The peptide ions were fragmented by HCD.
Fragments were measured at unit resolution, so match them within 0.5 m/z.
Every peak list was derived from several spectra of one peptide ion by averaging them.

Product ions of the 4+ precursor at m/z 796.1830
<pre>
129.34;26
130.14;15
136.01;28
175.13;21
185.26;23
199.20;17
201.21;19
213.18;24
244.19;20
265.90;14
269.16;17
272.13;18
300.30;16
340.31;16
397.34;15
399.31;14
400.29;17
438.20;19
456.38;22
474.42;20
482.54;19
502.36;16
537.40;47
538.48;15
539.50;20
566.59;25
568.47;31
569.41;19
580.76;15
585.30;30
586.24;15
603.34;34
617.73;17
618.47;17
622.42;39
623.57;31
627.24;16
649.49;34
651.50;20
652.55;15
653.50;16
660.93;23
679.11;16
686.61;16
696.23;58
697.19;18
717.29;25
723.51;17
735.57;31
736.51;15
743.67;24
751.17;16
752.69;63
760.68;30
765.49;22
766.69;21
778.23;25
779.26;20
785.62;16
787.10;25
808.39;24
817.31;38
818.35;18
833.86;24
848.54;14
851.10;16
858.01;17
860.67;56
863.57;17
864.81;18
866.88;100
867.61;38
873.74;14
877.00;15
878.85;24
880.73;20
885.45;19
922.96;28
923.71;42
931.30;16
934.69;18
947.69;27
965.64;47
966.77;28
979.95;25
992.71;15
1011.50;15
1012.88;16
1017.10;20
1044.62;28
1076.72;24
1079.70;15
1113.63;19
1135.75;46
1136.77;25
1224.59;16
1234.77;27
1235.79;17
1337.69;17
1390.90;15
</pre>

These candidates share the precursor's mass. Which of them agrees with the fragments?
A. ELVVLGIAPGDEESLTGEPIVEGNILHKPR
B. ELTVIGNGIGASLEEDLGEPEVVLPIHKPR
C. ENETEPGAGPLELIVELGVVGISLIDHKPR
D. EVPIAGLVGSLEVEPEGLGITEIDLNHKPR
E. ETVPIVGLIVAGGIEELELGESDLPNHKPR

ENETEPGAGPLELIVELGVVGISLIDHKPR, listed as C.

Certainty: firm, 99%
Peak identities: y_1 at 175.13, y_2 at 272.13, y_3 at 400.29, y_4 at 537.40, y_6 at 765.49, y_8 at 965.64, y_10 at 1135.75, y_10^2 at 568.47, y_11 at 1234.77, y_13 at 1390.90, y_13^2 at 696.23, y_14^2 at 752.69, y_15^2 at 817.31, y_16^2 at 866.88, y_18^2 at 979.95, y_25^3 at 860.67, b_2 at 244.19, b_5 at 603.34, b_9 at 885.45, b_12 at 1224.59, b_13 at 1337.69, b_5-18 at 585.30, y_4 13C at 538.48, y_8 13C at 966.77, y_10 13C at 1136.77, y_11 13C at 1235.79